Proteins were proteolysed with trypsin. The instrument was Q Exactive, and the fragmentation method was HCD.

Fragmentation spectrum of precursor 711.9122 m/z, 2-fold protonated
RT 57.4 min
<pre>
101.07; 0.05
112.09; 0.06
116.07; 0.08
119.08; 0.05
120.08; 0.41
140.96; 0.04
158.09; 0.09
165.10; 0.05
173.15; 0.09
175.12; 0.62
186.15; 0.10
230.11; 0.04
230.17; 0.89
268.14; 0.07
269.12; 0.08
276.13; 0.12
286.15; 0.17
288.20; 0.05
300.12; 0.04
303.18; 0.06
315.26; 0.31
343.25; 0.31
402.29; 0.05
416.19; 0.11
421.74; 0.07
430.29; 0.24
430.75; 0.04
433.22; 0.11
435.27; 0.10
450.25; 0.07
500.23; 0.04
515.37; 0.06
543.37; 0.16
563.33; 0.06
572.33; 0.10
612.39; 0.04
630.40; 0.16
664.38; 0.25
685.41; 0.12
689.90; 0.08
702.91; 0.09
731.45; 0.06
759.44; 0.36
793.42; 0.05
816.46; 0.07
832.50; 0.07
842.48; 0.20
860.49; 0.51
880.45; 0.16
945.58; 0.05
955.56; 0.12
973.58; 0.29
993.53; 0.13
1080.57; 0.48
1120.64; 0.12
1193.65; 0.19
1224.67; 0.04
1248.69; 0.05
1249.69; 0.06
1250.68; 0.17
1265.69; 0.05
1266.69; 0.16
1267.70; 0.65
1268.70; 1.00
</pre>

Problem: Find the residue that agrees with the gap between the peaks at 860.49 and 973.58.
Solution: The difference is 113.09, which corresponds to leucine or isoleucine (L/I), residue mass 113.08.

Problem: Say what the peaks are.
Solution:
y(1): 175.12
y(2): 303.18
y(3): 450.25
y(4): 563.33
y(5): 664.38
y(6): 793.42
y(7): 880.45
y(8): 993.53
y(9): 1080.57
b(1): 343.25
b(2): 430.29
b(3): 543.37
b(4): 630.40
b(5): 759.44
b(6): 860.49
b(7): 973.58
b(8): 1120.64
b(9): 1248.69
y(1)-NH3: 158.09
y(2)-NH3: 286.15
y(3)-NH3: 433.22
b(4)-H2O: 612.39
b(6)-H2O: 842.48
b(7)-H2O: 955.56
a(1): 315.26
a(2): 402.29
a(3): 515.37
a(5): 731.45
a(6): 832.50
a(7): 945.58
precursor-H2O++: 702.91
int FQ: 276.13
imm. Q: 101.07
imm. R-NH3: 112.09
imm. F: 120.08
tag ion: 230.17
b(9) isotope: 1249.69

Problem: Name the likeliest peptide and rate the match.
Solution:
#1 [+229.1629]-LSLSETLFQR | almost certain, 99%

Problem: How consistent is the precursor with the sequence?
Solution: The m/z should be 711.9113 in theory, so the error is +1.2 ppm.

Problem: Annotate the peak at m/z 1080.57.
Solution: That's y(9) at m/z 1080.57, in other words the last 9 residues (SLSETLFQR), charge 1+.

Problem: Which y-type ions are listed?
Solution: y1, y2, y3, y4, y5, y6, y7, y8 and y9.

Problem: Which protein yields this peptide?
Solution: Phosphatidylinositol 3,4,5-trisphosphate 5-phosphatase 1 (Inpp5d, P97573), residues 160 to 169.